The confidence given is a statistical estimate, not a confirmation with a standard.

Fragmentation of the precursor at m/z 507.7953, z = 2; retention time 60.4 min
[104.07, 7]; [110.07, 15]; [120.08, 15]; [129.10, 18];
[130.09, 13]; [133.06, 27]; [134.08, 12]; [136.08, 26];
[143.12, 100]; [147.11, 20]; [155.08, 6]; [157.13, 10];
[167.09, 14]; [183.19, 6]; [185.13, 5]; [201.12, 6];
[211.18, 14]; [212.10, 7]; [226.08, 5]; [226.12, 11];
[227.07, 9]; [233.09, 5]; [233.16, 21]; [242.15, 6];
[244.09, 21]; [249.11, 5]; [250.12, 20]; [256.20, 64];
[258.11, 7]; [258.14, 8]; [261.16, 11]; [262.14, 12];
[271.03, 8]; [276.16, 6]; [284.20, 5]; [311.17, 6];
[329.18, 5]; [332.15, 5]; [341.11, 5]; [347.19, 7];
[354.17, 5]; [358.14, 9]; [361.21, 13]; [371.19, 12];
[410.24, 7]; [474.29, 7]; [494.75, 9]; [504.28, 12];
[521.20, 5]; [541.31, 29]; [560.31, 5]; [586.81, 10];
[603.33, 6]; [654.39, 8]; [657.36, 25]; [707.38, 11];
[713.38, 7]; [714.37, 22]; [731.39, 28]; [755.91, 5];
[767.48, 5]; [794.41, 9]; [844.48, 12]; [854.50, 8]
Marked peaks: 147.11: y1; 262.14: y2; 361.21: y3; 474.29: y4; 603.33: y5; 731.39: y6; 844.48: y7; 284.20: b2; 129.10: y1-18; 130.09: y1-17; 713.38: y6-18; 714.37: y6-17; 143.12: a1; 256.20: a2; 242.15: internal-IQ; 258.11: internal-QE; 371.19: internal-IQE
Peptide matches: {"[+57.0215]-LIQEIVDK": "strong, 85%"}
Modified residues: carbamidomethylation on the N-terminus
Calculated monoisotopic mass: 1013.5757 Da
Share of listed intensity explained: 42%
Taxon: Homo sapiens

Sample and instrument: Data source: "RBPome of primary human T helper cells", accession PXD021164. The sample was sourced from Homo sapiens. The sample: material: CD4+ T helper cells (TH0 culture); treatment: UV crosslinking; extract: oligo-dT RNA interactome capture eluate, RNase treated. Protein digestion was performed with trypsin. Measured on Q Exactive HF (HCD).